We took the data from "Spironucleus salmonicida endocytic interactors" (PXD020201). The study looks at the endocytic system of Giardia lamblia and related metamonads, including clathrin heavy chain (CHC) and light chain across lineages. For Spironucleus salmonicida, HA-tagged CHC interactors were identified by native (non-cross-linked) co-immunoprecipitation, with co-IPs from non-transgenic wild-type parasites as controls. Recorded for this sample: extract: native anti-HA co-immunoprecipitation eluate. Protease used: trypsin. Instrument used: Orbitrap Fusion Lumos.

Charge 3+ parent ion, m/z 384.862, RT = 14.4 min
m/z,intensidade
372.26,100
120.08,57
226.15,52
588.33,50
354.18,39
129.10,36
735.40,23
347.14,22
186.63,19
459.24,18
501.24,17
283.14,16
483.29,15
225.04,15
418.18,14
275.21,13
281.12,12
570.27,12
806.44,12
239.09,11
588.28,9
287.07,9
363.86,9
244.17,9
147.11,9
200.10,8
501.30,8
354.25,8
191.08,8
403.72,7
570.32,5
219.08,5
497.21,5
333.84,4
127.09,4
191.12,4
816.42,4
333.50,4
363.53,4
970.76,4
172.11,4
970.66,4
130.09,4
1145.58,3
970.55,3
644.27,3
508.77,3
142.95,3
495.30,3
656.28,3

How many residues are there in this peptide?
10 residues long.

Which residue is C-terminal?
Lysine, K.

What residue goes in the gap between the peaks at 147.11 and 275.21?
Spacing 128.10 -> lysine (K), residue mass 128.09.

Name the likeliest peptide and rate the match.
M[+15.9949]AQAFSEPKK
Confidence: firm, 99%
Close rivals: n/a

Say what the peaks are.
147.11,y1
275.21,y2
372.26,y3
186.63,y3^2+
501.30,y4
588.33,y5
735.40,y6
806.44,y7
403.72,y7^2+
219.08,b2
347.14,b3
418.18,b4
129.10,y1-H2O
130.09,y1-NH3
354.25,y3-H2O
483.29,y4-H2O
570.32,y5-H2O
459.24,y8-NH3^2+
283.14,b3-CH4SO
354.18,b4-CH4SO
501.24,b5-CH4SO
588.28,b6-CH4SO
191.08,a2
363.53,p-CH4SO^3+
172.11,int AQ-CO
200.10,int AQ
226.15,int PK
120.08,imm. F